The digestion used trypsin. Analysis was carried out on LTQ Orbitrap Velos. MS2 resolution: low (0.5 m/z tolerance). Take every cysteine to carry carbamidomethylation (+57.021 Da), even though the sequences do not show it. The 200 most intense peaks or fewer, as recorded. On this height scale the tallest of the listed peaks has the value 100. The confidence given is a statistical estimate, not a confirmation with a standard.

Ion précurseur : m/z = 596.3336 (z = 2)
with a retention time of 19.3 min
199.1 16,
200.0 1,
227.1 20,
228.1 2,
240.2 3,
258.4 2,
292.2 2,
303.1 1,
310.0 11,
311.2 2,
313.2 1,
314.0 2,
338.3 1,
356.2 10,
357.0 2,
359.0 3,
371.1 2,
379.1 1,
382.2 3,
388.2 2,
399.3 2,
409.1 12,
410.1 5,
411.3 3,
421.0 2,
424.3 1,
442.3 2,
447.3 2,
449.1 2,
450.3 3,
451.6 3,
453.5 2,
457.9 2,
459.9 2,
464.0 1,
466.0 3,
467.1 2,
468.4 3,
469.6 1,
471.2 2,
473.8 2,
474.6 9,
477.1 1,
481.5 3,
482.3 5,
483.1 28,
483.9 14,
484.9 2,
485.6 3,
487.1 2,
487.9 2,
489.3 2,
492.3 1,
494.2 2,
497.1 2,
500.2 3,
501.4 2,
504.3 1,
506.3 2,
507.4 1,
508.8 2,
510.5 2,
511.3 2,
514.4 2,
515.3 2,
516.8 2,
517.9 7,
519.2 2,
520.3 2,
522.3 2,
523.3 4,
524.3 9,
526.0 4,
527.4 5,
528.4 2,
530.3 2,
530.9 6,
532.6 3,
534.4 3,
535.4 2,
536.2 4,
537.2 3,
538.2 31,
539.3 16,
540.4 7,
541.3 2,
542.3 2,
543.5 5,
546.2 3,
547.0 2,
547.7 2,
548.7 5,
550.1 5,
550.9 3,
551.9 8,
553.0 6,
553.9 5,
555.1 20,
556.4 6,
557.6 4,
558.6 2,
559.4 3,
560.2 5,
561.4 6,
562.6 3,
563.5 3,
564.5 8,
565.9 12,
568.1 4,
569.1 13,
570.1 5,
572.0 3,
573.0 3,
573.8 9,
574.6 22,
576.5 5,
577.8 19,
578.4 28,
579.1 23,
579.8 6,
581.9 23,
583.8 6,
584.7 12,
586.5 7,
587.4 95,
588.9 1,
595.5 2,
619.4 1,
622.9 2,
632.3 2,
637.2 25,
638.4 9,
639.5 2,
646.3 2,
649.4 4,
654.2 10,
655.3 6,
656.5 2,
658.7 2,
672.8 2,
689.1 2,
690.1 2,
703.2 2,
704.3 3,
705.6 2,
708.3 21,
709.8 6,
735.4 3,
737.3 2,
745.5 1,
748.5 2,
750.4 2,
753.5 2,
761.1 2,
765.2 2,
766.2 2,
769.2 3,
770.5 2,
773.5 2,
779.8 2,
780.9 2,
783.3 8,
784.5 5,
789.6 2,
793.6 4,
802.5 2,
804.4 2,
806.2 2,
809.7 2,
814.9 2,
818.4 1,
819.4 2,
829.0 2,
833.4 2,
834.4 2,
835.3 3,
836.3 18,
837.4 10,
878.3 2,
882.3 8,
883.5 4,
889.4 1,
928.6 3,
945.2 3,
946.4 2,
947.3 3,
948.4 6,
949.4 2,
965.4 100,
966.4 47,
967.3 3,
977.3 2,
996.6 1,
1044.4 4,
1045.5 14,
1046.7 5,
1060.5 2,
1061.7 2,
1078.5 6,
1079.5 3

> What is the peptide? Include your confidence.
IIEQAVEVYK
Certainty: 99%
Other candidates: n/a

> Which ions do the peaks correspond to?
965.4  y8
587.4  prec-H2O²⁺
966.4  y8+i
538.2  y4
483.1  y8²⁺
637.2  y5
708.3  y6
555.1  b5
227.1  b2
836.3  y7
199.1  a2
1045.5  b9
409.1  y3
310.0  y2
837.4  y7+i
654.2  b6
356.2  b3
638.4  y5+i
882.3  b8
783.3  b7
1078.5  y9
655.3  b6+i
784.5  b7+i
883.5  b8+i
1079.5  y9+i
357.0  b3+i

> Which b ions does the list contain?
b2, b3, b5, b6, b7, b8 and b9.